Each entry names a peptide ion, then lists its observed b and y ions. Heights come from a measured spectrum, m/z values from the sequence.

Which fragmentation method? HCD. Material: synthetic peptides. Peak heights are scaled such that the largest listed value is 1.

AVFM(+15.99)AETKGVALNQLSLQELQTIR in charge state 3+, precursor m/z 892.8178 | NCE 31
peak 1476.752 / 0.018 b14+
peak 1442.796 / 0.086 y12+
peak 1348.693 / 0.056 b13+
peak 1328.753 / 0.081 y11+
peak 1234.650 / 0.113 b12+
peak 1200.695 / 0.321 y10+
peak 1121.566 / 0.148 b11+
peak 1106.618 / 0.048 y20++
peak 1087.611 / 1.000 y9+
peak 1071.100 / 0.016 y19++
peak 1050.529 / 0.206 b10+
peak 1006.579 / 0.016 y18++
peak 1000.579 / 0.307 y8+
peak 951.460 / 0.136 b9+
peak 894.439 / 0.034 b8+
peak 887.495 / 0.575 y7+
peak 795.421 / 0.056 b15++
peak 766.344 / 0.060 b7+
peak 759.436 / 0.344 y6+
peak 738.879 / 0.128 b14++
peak 674.850 / 0.045 b13++
peak 665.296 / 0.090 b6+
peak 630.393 / 0.274 y5+
peak 617.829 / 0.025 b12++
peak 561.287 / 0.048 b11++
peak 536.254 / 0.065 b5+
peak 525.768 / 0.028 b10++
peak 517.309 / 0.237 y4+
peak 476.234 / 0.042 b9++
peak 465.217 / 0.106 b4+
peak 389.251 / 0.208 y3+
peak 318.181 / 0.145 b3+
peak 288.203 / 0.092 y2+
peak 175.119 / 0.250 y1+
peak 171.113 / 0.113 b2+

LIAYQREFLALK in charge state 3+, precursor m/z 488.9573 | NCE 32
peak 1205.668 / 0.020 b10+
peak 1021.547 / 0.031 b8+
peak 1004.589 / 0.022 y8+
peak 676.390 / 0.228 y11++
peak 619.848 / 1.000 y10++
peak 584.330 / 0.127 y9++
peak 511.277 / 0.007 b8++
peak 502.798 / 0.025 y8++
peak 444.318 / 0.023 y4+
peak 331.234 / 0.073 y3+
peak 298.213 / 0.007 b3+
peak 260.197 / 0.151 y2+
peak 227.175 / 0.115 b2+
peak 147.113 / 0.227 y1+

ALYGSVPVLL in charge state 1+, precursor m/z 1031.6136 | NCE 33
peak 787.435 / 0.022 b8+
peak 688.366 / 0.023 b7+
peak 591.314 / 0.044 b6+
peak 540.376 / 0.055 y5+
peak 492.245 / 0.137 b5+
peak 441.307 / 1.000 y4+
peak 405.213 / 0.187 b4+
peak 348.192 / 0.118 b3+
peak 344.254 / 0.048 y3+
peak 245.186 / 0.657 y2+
peak 185.128 / 0.146 b2+

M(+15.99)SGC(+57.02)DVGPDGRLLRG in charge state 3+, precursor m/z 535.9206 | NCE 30
peak 729.860 / 0.494 y14++
peak 686.344 / 0.827 y13++
peak 671.431 / 0.040 y6+
peak 657.833 / 0.269 y12++
peak 577.817 / 0.486 y11++
peak 567.154 / 0.025 b5+
peak 520.304 / 0.602 y10++
peak 470.770 / 1.000 y9++
peak 452.127 / 0.022 b4+
peak 442.259 / 0.132 y8++
peak 336.219 / 0.446 y6++
peak 292.096 / 0.027 b3+
peak 235.075 / 0.184 b2+